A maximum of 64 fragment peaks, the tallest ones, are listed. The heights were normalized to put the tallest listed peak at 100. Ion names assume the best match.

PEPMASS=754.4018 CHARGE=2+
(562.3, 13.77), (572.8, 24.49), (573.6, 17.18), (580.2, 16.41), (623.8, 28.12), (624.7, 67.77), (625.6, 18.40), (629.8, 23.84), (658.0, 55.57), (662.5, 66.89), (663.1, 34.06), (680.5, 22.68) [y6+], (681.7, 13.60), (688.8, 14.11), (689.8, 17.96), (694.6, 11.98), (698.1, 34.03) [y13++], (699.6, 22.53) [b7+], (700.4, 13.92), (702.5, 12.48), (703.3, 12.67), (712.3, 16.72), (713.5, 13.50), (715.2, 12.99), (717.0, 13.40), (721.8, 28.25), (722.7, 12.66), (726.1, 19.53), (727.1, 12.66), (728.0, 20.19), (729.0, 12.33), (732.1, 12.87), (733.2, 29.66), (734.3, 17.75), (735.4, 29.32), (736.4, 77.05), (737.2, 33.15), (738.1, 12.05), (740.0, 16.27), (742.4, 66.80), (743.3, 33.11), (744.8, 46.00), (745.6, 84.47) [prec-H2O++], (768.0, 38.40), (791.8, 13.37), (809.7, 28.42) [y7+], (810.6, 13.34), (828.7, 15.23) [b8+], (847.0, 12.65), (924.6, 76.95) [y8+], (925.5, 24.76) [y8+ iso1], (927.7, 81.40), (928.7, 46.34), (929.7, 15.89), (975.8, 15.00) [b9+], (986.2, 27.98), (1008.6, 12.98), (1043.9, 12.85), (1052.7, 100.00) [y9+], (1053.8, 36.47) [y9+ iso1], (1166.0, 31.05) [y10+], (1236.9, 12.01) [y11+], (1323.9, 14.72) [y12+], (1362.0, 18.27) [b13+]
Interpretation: LASAIKDEFGSLEK (prob. 0.99)
Modified residues: none | Formula: C67H110N16O23 | Error: -2.6 ppm | Matched intensity: 30% | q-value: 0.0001 | Source protein: Superoxide dismutase (SELMODRAFT_231474, D8RG13) | Residues: 108-121 | Protein's organism: Selaginella moellendorffii

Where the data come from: The origin of the sample is Selaginella moellendorffii. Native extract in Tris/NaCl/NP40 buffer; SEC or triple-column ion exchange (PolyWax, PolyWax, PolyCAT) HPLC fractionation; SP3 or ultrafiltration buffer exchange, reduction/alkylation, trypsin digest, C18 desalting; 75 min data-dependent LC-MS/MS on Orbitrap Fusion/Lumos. Recorded for this sample: run type: fraction series; material: green tissue; extract: native protein extract, size exclusion chromatography; fraction: SEC fraction 26. Proteins were subjected to digestion with trypsin. Instrument | Orbitrap Fusion Lumos. Expect fragment mass errors of up to 0.5 m/z.